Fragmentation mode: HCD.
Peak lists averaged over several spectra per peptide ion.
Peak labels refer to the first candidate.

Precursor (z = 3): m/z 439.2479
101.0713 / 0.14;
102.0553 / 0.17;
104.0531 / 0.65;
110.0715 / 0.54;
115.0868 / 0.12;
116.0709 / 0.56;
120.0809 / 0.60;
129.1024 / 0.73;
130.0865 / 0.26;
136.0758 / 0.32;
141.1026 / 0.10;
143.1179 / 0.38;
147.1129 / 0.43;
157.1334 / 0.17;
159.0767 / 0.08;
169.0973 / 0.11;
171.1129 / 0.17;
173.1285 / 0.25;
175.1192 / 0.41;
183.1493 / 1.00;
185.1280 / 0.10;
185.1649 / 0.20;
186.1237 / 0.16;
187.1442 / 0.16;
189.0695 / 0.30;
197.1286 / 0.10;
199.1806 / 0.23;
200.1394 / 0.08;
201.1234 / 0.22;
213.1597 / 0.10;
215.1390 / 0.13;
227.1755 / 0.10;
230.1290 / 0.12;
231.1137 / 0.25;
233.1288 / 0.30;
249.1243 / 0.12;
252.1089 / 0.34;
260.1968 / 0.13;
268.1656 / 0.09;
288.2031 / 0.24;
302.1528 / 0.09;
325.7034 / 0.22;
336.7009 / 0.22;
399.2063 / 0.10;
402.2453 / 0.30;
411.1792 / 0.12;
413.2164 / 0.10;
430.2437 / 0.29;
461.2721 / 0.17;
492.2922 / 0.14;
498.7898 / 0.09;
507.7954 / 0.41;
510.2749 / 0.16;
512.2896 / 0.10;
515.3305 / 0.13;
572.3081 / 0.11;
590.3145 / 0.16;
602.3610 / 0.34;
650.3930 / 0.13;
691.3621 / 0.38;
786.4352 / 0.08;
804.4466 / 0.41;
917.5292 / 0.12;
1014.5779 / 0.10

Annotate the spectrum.
102.0553 Imm-E, 104.0531 Imm-M, 129.1024 y1-H2O, 130.0865 y1-NH3, 147.1129 y1, 189.0695 b2, 268.1656 int. GLP, 302.1528 b3, 399.2063 b4, 461.2721 y4, 498.7898 y9-H2O^2+, 507.7954 y9^2+, 512.2896 b5, 572.3081 y5-H2O, 590.3145 y5, 691.3621 y6, 786.4352 y7-H2O, 804.4466 y7, 917.5292 y8, 1014.5779 y9

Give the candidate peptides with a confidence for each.
MGLPILTEGKEK, 99%

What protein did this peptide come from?
Septum site-determining protein MinC (minC, P18196), residues 93 to 104.